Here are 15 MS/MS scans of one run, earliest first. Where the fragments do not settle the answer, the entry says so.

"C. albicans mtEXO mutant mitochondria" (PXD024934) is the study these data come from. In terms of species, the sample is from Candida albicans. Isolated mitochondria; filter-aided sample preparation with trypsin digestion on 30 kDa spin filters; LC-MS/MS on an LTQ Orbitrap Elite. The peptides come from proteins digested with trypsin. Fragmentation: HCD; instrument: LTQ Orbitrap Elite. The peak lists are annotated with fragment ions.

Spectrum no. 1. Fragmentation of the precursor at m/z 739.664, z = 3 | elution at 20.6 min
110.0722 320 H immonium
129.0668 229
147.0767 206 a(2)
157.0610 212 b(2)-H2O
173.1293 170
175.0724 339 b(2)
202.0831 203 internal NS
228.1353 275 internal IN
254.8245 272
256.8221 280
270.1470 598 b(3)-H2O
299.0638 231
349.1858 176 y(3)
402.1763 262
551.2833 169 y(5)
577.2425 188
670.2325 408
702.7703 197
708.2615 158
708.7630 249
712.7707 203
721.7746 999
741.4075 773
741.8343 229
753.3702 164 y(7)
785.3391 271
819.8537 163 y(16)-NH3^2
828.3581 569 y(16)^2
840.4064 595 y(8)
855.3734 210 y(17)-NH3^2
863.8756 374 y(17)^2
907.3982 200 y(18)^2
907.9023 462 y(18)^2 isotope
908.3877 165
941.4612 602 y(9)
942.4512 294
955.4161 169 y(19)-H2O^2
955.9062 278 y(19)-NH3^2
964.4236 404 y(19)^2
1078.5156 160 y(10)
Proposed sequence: SSINSASSSDSNHTSTTTTSSR at M+2 [0.95]
Protein's organism: Candida albicans

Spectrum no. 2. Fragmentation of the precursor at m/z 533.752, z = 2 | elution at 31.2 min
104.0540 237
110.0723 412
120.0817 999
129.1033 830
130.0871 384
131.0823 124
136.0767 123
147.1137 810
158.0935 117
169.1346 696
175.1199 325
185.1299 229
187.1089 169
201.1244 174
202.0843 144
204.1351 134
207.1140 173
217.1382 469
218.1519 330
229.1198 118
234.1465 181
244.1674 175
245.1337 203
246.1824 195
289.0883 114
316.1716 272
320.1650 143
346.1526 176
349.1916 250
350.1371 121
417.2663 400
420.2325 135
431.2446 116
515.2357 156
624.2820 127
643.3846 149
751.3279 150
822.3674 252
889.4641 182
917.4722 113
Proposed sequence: unknown

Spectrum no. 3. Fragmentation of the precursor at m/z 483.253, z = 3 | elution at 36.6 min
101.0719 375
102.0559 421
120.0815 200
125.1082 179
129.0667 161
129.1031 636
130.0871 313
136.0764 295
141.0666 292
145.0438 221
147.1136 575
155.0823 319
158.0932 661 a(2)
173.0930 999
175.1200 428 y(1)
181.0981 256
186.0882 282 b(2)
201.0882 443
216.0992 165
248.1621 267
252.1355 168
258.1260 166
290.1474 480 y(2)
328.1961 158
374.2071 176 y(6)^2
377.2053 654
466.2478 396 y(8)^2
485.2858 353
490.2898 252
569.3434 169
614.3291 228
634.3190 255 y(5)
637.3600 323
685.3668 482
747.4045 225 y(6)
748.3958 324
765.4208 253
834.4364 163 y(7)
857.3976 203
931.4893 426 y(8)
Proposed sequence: NALTN[+0.9840]PSLTKDDR at M+2 [0.55] / NALTNPSLTKDDR at M+3 [0.35]
A deamidated peptide is hard to tell from a heavier isotope of the unmodified one.
Protein's organism: Candida albicans

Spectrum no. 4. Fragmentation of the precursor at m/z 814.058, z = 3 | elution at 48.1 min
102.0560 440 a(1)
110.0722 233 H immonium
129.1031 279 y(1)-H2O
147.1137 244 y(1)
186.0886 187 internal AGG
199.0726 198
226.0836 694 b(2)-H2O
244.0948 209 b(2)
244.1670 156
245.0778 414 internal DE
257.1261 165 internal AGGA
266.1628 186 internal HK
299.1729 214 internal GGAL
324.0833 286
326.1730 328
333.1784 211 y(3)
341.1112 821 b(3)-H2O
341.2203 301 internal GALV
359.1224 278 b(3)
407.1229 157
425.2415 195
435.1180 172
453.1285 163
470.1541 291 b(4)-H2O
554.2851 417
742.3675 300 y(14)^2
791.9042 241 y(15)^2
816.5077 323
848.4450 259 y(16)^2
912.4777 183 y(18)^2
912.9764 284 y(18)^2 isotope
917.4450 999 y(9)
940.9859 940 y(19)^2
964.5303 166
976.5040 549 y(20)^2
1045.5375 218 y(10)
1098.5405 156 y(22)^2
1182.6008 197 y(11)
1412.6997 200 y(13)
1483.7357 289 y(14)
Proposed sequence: ENDEAGGALVATEHKPTGPTMGEK at M+1 [0.99]
Protein's organism: Candida albicans

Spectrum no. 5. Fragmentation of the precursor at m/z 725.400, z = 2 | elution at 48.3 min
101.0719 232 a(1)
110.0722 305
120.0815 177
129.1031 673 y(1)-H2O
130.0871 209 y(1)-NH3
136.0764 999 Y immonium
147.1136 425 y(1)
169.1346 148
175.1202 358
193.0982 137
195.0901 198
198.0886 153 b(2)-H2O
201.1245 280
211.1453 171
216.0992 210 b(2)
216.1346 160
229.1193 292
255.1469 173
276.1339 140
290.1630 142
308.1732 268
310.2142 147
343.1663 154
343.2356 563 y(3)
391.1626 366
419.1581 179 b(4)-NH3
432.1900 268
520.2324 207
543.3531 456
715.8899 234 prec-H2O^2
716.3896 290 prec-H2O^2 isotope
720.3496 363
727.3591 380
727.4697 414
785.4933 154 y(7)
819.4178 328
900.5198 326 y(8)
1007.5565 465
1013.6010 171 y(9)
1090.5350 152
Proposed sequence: QSGYIDNLSKPVK at M+1 [0.99]
Protein's organism: Candida albicans

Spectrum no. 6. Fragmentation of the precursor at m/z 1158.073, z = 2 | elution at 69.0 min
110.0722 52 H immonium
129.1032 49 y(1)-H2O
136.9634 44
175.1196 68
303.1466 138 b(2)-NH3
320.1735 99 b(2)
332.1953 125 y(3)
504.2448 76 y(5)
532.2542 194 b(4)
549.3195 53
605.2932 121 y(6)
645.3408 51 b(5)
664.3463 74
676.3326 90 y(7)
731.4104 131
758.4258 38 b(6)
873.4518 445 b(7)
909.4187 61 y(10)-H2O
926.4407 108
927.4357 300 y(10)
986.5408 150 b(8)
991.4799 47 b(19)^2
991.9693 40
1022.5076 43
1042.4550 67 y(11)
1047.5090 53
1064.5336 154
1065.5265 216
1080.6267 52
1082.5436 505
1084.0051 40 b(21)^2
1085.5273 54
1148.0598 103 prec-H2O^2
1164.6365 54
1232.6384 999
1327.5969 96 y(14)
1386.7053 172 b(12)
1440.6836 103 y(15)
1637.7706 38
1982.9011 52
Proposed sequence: YRPDIIDLPSTN[+0.9840]GGHATGDGQK at M+2 [0.90]
Protein's organism: Candida albicans

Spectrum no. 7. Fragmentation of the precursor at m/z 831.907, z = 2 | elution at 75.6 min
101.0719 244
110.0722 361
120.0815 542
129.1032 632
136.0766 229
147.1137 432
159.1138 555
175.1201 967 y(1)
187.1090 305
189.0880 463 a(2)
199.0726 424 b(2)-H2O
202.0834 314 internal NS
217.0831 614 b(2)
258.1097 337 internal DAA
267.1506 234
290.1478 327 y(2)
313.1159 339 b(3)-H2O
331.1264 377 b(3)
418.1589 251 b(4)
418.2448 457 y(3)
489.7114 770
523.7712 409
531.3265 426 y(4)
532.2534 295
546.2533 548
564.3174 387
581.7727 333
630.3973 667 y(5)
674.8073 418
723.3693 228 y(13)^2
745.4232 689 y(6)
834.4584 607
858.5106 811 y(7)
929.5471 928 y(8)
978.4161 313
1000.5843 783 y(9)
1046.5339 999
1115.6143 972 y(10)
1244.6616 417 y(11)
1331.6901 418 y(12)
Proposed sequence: DTNSEDAALDVIKDR at M+1 [0.99]
Protein's organism: Candida albicans

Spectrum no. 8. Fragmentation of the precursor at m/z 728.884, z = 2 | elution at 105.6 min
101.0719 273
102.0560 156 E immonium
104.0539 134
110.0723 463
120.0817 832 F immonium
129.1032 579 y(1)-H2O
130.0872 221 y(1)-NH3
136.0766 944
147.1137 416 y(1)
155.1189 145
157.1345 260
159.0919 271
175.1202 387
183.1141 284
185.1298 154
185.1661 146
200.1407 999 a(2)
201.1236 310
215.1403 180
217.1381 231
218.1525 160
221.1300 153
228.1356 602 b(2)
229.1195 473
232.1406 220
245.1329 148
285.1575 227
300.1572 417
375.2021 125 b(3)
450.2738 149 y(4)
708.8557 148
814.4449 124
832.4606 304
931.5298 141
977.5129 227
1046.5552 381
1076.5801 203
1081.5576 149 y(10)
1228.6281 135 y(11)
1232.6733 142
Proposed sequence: NLFTSNESIGFVK at M+1 [0.80]

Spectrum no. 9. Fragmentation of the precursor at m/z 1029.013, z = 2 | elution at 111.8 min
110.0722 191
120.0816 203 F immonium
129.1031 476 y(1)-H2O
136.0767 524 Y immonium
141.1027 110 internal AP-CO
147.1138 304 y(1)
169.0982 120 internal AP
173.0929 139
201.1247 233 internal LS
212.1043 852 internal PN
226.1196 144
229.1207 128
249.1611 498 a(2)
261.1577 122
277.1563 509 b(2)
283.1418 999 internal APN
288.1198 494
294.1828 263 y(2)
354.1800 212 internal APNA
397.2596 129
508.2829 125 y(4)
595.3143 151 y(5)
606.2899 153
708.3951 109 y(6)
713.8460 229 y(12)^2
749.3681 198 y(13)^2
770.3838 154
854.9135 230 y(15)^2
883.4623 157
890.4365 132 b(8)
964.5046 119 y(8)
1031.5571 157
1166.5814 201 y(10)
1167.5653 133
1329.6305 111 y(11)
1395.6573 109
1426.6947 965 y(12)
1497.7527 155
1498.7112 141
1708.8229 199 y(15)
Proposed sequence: IYAPNAPYSDQQLSDVFK at M+1 [0.99]
Protein's organism: Candida albicans

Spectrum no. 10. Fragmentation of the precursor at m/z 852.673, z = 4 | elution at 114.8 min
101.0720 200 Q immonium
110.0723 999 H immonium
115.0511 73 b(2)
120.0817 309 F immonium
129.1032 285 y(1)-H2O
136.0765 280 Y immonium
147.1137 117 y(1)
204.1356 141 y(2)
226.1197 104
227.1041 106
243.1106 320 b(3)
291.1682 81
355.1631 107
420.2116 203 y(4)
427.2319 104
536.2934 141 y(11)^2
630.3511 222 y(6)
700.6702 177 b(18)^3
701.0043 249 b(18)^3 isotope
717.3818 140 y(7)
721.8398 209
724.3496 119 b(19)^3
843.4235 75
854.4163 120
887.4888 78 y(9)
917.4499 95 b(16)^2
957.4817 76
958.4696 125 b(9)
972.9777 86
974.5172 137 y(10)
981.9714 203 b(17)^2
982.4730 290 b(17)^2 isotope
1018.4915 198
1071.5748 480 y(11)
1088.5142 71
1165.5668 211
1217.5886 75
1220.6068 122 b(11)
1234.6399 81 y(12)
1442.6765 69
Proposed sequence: GGQFEKPDVYVHTLFDEHAYPSGISPISEGK at M+3 [0.99]
Protein's organism: Candida albicans

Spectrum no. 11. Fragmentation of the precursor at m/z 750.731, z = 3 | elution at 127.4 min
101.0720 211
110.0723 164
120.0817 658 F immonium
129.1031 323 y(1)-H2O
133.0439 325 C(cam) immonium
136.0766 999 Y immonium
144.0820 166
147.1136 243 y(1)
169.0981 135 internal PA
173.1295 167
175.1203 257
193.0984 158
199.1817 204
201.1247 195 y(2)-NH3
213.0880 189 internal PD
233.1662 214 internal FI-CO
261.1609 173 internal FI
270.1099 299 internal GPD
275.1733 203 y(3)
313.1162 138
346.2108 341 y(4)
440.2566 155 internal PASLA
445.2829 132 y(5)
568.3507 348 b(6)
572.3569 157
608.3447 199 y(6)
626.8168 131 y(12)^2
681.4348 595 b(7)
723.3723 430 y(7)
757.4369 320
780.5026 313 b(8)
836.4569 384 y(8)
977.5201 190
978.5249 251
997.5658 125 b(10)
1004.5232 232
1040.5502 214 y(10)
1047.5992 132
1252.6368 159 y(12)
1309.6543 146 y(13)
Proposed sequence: KPASLAIVC[+57.0215]GPDGFIDYVAGAK at M+1 [0.99]
Protein's organism: Candida albicans

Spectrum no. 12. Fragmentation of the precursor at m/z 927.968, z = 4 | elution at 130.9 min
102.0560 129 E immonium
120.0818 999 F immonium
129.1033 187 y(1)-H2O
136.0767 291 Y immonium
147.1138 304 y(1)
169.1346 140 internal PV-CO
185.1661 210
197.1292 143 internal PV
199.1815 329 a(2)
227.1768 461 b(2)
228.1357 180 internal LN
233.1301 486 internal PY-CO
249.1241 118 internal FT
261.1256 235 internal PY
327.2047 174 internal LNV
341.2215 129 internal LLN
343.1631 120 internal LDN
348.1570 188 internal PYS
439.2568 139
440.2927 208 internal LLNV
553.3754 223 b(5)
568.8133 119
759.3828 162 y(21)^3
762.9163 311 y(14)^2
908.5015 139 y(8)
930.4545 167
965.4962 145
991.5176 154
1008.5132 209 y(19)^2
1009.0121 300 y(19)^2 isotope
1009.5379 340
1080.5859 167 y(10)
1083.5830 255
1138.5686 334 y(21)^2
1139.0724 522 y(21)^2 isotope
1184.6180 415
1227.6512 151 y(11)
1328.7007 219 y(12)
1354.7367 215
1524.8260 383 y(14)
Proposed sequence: ILLNVLDNC[+57.0215]EFTPYSSESTPVTFATSSHSHLIK at M+1 [0.85]
Protein's organism: Candida albicans

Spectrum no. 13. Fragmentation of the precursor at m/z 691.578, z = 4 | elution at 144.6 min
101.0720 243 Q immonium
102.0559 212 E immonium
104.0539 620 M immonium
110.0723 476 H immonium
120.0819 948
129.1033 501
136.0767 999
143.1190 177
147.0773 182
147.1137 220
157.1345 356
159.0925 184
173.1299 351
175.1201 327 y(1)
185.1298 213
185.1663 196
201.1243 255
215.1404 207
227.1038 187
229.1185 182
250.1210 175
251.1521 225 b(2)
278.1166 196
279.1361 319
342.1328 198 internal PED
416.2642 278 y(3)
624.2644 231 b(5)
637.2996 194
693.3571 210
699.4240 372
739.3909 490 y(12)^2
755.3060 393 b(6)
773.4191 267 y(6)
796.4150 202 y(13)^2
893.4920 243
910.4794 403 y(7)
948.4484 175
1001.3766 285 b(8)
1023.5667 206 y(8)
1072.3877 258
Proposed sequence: IHEDEMMDAVNPEDLLHEIDLQR at M+1 [0.99]
Protein's organism: Candida albicans

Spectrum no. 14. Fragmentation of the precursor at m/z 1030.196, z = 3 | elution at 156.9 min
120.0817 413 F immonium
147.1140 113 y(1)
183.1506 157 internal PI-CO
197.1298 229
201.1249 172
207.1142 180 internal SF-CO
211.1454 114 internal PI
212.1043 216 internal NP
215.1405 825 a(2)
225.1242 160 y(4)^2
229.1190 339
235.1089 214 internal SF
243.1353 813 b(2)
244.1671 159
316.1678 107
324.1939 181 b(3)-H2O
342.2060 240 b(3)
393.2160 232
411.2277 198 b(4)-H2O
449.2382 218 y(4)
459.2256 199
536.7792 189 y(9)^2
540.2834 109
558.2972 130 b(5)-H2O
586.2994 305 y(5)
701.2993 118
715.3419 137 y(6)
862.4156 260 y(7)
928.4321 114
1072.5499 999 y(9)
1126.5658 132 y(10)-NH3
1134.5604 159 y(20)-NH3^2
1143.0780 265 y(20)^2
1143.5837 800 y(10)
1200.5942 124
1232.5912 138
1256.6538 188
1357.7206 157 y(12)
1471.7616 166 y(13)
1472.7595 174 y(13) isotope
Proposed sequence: ELVSFLNPNFNNNLNTLAPIFEHSQSK at M+1 [0.70] / ELVSFLN[+0.9840]PNFNNNLNTLAPIFEHSQSK [0.25]
A deamidated peptide is hard to tell from a heavier isotope of the unmodified one.
Protein's organism: Candida albicans

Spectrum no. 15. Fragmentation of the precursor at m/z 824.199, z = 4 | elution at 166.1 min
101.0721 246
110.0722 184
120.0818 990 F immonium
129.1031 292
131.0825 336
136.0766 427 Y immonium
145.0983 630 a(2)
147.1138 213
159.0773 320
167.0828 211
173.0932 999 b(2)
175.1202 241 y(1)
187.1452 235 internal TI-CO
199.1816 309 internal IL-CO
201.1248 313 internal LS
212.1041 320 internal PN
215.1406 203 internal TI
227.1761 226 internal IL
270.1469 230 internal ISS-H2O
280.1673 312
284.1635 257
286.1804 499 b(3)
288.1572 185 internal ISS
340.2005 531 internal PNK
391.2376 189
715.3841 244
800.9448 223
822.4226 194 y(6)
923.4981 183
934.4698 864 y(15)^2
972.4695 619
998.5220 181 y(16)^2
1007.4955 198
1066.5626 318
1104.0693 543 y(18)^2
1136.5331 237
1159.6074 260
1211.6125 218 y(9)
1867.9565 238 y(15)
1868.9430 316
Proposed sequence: TAILSTISSLVPNKPPLDYAFEIENFKER at M+1 [0.90]
Protein's organism: Candida albicans